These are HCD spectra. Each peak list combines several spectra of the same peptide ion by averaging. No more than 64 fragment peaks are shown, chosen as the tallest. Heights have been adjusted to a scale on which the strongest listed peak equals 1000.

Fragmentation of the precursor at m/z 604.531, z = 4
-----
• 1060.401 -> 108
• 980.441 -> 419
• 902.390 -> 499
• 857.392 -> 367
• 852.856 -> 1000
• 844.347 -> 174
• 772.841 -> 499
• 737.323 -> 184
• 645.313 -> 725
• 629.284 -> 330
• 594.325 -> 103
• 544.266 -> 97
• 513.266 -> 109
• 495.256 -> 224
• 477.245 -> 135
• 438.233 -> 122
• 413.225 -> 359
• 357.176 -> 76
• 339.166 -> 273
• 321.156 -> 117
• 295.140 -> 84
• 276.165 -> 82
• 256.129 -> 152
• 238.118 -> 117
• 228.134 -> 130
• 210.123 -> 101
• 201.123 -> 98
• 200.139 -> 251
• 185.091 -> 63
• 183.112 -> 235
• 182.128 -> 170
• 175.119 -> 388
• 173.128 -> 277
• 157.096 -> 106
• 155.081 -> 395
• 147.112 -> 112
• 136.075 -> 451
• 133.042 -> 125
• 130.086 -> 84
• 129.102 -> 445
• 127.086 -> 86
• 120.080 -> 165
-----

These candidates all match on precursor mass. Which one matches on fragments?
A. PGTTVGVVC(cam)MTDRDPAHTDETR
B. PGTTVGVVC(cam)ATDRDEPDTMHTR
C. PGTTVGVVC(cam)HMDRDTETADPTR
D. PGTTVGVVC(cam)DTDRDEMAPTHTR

Select B (PGTTVGVVC(cam)ATDRDEPDTMHTR). Matched b and y ions: 10 for A, 16 for B, 10 for C and 13 for D.

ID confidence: 99%
Ion assignments:
* 175.119 = y1
* 276.165 = y2
* 413.225 = y3
* 544.266 = y4
* 645.313 = y5
* 857.392 = y7
* 629.284 = y10(2+)
* 737.323 = y12(2+)
* 772.841 = y13(2+)
* 852.856 = y14(2+)
* 902.390 = y15(2+)
* 980.441 = y17(2+)
* 155.081 = b2
* 256.129 = b3
* 357.176 = b4
* 513.266 = b6
* 844.347 = y14-17(2+)
* 238.118 = b3-18
* 339.166 = b4-18
* 438.233 = b5-18
* 495.256 = b6-18
* 594.325 = b7-18
* 127.086 = a2
* 228.134 = a3
* 129.102 = int. VG-28
* 157.096 = int. VG
* 173.128 = int. TV-28
* 183.112 = int. TV-18
* 201.123 = int. TV
* 133.042 = immonium C(cam)